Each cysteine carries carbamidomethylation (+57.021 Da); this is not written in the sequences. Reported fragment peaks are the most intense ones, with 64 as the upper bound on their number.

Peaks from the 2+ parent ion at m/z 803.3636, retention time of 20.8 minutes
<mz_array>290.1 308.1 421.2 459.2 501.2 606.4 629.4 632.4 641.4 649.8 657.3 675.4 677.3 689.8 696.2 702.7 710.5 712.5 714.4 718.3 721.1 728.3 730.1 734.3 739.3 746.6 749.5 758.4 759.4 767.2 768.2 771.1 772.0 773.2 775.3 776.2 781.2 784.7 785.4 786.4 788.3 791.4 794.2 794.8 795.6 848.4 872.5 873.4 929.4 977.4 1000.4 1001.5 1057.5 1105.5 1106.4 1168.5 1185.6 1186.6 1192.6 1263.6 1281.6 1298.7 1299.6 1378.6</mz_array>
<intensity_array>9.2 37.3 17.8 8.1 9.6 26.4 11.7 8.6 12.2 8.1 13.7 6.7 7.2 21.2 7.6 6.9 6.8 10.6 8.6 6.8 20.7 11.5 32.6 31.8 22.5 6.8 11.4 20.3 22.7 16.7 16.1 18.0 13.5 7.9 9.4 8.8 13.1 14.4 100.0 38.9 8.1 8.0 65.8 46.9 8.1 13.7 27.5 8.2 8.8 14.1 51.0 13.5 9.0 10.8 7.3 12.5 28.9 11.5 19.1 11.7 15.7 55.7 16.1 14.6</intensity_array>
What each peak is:
| m/z | ion |
|---|---|
| 308.1 | y2 |
| 421.2 | y3 |
| 606.4 | y5 |
| 677.3 | y6 |
| 734.3 | y7 |
| 848.4 | y8 |
| 977.4 | y9 |
| 1105.5 | y10 |
| 1192.6 | y11 |
| 1263.6 | y12 |
| 632.4 | y12(2+) |
| 1378.6 | y13 |
| 689.8 | y13(2+) |
| 746.6 | y14(2+) |
| 501.2 | b5 |
| 629.4 | b6 |
| 758.4 | b7 |
| 872.5 | b8 |
| 929.4 | b9 |
| 1000.4 | b10 |
| 1057.5 | b11 |
| 1185.6 | b12 |
| 1298.7 | b13 |
| 649.8 | b13(2+) |
| 730.1 | b14(2+) |
| 290.1 | y2-H2O |
| 1168.5 | b12-NH3 |
| 1281.6 | b13-NH3 |
| 794.2 | p-H2O(2+) |
| 873.4 | b8 M+1 |
| 1001.5 | b10 M+1 |
| 1106.4 | y10 M+1 |
| 1186.6 | b12 M+1 |
| 1299.6 | b13 M+1 |
Best candidate: NLDASKENGAGQICE (firm)
Modifications: only the fixed ones
Calculated monoisotopic mass: 1604.7100 Da
Error: +1.6 ppm
Share of listed intensity explained: 57%
Cleavages seen: 14 of 14
Peptide ends: one end was not made by the enzyme

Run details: Sample conditions: run type: standard; material: synthetic tryptic peptide pool. The measurements used Orbitrap Fusion ETD as the mass spectrometer and CID for fragmentation. MS2 resolution: low (0.5 m/z tolerance). Origin: chemical peptide synthesis.